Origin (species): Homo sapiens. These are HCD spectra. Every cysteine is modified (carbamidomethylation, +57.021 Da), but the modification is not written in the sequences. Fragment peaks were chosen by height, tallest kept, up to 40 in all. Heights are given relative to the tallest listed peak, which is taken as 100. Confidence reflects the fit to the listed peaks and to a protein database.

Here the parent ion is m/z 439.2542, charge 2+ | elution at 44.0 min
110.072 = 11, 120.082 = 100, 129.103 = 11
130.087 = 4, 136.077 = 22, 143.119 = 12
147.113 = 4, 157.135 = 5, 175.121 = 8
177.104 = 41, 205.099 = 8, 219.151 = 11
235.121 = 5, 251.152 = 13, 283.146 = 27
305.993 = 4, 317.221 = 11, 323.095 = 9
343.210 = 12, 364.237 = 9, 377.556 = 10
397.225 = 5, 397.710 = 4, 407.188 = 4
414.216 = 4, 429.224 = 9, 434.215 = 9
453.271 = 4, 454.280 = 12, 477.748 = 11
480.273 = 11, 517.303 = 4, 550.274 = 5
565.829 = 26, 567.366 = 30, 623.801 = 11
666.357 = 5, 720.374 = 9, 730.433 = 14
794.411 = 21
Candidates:
1. FYLHLGK (high)
Mods: none; Monoisotopic mass: 876.4858 Da; Bonds covered: 5 of 6; Observed mass: 876.494 Da; Order not fixed by the main ion series: L5-G6
Annotation:
110.072 = 11 = imm H, 120.082 = 100 = imm F, 129.103 = 11 = y1-H2O
130.087 = 4 = y1-NH3, 136.077 = 22 = imm Y, 143.119 = 12 = n/a
147.113 = 4 = y1, 157.135 = 5 = n/a, 175.121 = 8 = n/a
177.104 = 41 = n/a, 205.099 = 8 = n/a, 219.151 = 11 = n/a
235.121 = 5 = n/a, 251.152 = 13 = internal LH, 283.146 = 27 = a2
305.993 = 4 = n/a, 317.221 = 11 = y3, 323.095 = 9 = n/a
343.210 = 12 = n/a, 364.237 = 9 = internal LHL, 377.556 = 10 = n/a
397.225 = 5 = n/a, 397.710 = 4 = n/a, 407.188 = 4 = n/a
414.216 = 4 = internal YLH, 429.224 = 9 = n/a, 434.215 = 9 = n/a
453.271 = 4 = n/a, 454.280 = 12 = y4, 477.748 = 11 = n/a
480.273 = 11 = n/a, 517.303 = 4 = n/a, 550.274 = 5 = n/a
565.829 = 26 = n/a, 567.366 = 30 = y5, 623.801 = 11 = n/a
666.357 = 5 = n/a, 720.374 = 9 = n/a, 730.433 = 14 = y6
794.411 = 21 = n/a